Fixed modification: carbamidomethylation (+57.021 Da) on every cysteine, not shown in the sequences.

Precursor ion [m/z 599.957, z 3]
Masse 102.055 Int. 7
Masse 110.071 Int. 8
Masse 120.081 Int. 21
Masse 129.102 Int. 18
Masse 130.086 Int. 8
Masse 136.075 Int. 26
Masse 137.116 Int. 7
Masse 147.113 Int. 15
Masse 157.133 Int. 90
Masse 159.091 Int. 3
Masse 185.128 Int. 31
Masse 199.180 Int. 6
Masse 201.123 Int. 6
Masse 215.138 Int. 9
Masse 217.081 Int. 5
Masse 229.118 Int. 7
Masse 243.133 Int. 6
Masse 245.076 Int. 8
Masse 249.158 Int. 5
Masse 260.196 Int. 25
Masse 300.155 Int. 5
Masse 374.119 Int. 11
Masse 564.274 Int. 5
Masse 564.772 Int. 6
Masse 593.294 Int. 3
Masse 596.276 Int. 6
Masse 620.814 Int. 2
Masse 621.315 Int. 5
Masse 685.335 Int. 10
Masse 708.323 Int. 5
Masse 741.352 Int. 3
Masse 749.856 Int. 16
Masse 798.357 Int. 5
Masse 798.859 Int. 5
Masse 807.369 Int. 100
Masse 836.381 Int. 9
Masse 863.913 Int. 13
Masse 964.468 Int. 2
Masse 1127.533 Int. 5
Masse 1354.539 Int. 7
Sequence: ALDEELYKQDSMDLK
Conf.: secure, 99%
Formula: C77H124N18O29S | Calculated monoisotopic mass: 1796.8502 Da | Backbone bonds with an ion: 12 of 14 | Protein match: Glutamine--fructose-6-phosphate aminotransferase [isomerizing] 2 (GFPT2, O94808) | Taxon: Homo sapiens | Observed mass: 1796.849 Da
Identified fragments: [(147.113, "y(1) +K"), (260.196, "y(2) +L"), (593.294, "y(5) +SMD"), (708.323, "y(6) +D"), (836.381, "y(7) +Q"), (964.468, "y(8) +K"), (1127.533, "y(9) +Y"), (564.274, "y(9)++"), (620.814, "y(10)++ +L"), (685.335, "y(11)++ +E"), (749.856, "y(12)++ +E"), (807.369, "y(13)++ +D"), (863.913, "y(14)++ +L"), (185.128, "b(2) +AL"), (300.155, "b(3) +D"), (129.102, "y(1)-H2O"), (130.086, "y(1)-NH3"), (798.357, "y(13)-H2O++"), (798.859, "y(13)-NH3++"), (157.133, "a(2)"), (201.123, "int(LD-CO)"), (215.138, "int(EL-CO)"), (217.081, "int(DE-CO)"), (229.118, "int(LD)"), (243.133, "int(EL)"), (245.076, "int(DE)"), (374.119, "int(DEE)"), (102.055, "E immonium"), (136.075, "Y immonium"), (564.772, "y(9)++ isotope")]

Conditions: Species of origin: Homo sapiens. Enzymatic digestion was performed using trypsin. Peptides were fragmented with HCD.